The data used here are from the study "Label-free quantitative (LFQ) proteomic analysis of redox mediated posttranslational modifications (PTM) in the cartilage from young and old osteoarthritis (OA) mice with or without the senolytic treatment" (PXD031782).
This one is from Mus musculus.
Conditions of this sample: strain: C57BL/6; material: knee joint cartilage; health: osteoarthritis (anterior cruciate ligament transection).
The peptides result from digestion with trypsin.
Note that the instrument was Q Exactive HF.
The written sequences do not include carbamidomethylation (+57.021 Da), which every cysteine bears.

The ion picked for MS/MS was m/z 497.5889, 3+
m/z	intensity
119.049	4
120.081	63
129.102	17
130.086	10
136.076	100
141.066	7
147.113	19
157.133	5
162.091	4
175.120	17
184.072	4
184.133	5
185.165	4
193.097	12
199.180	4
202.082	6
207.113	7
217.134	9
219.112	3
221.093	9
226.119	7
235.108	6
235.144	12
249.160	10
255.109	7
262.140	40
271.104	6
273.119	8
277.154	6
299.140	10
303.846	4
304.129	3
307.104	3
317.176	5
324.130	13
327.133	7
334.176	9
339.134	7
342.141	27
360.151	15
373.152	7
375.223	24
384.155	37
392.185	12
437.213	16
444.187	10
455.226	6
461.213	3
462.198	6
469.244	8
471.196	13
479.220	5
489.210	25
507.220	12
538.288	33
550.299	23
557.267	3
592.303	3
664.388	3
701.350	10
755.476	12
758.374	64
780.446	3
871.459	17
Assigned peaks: y1 (147.113) | y2 (262.140) | y3 (375.223) | y4 (538.288) | y5 (701.350) | y6 (758.374) | y7 (871.459) | b2 (235.108) | b6 (507.220) | y1-H2O (129.102) | y1-NH3 (130.086) | b6-H2O (489.210) | a2 (207.113) | SGG-H2O internal (184.072) | GY-CO internal (193.097) | SGG internal (202.082) | GY internal (221.093) | YL-CO internal (249.160) | GGSA internal (273.119) | YL internal (277.154) | YY-CO internal (299.140) | YY internal (327.133) | IGY internal (334.176) | GYY internal (384.155) | YLD internal (392.185) | immonium F (120.081) | immonium Y (136.076)
Sequence: FSGGSAIIGYYLDK (confidence 0.99)
Elemental formula: C70H103N15O21 | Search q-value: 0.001 | Protein match: Myomesin 2 (Myom2, Q14BI5) | Protein positions: 736-749 | Species: Mus musculus | Precursor neutral mass: 1489.745 Da | Order not shown by the fragments: F1-S2, G3-A6